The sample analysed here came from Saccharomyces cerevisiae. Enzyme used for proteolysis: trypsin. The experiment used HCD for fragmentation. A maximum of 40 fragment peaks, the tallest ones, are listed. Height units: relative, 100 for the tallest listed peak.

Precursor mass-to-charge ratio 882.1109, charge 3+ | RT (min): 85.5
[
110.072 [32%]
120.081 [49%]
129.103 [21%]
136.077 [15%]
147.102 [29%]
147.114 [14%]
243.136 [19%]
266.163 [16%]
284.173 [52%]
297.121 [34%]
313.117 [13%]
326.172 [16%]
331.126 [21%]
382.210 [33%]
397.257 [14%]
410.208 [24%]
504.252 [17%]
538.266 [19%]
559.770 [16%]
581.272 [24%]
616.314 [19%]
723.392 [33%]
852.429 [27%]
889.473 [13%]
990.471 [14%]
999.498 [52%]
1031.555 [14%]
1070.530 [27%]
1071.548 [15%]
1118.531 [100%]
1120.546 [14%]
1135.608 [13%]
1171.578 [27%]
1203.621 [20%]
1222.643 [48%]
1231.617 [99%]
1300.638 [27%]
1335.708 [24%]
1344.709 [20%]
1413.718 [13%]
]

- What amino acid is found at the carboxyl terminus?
  That is lysine (K).

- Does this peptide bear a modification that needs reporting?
  Yes, it bears cyclisation to pyroglutamate on the N-terminus.

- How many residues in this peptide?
  Residues: 22.

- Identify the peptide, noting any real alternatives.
  [-17.0265]-QQGLQLSHDQIIETAFEYYIHK
Confidence in the match: high, 99%

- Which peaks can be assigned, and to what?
  y1: 147.11
y2: 284.17
y3: 397.26
y5: 723.39
y6: 852.43
y7: 999.50
y8: 1070.53
y9: 1171.58
y10: 1300.64
y11: 1413.72
b3: 297.12
b4: 410.21
b5: 538.27
b9: 990.47
b10: 1118.53
b10^2: 559.77
b11: 1231.62
b11^2: 616.31
b12: 1344.71
y1-H2O: 129.10
y2-H2O: 266.16
a4: 382.21
a11: 1203.62
int. IE: 243.14
immonium H: 110.07
immonium F: 120.08
immonium Y: 136.08

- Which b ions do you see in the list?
  b3, b4, b5, b9, b10, b11 and b12.

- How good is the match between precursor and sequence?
  By calculation the m/z is 882.1062, which means an error of +5.3 ppm.

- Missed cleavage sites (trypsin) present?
  None were missed.

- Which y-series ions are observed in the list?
  y1, y2, y3, y5, y6, y7, y8, y9, y10 and y11.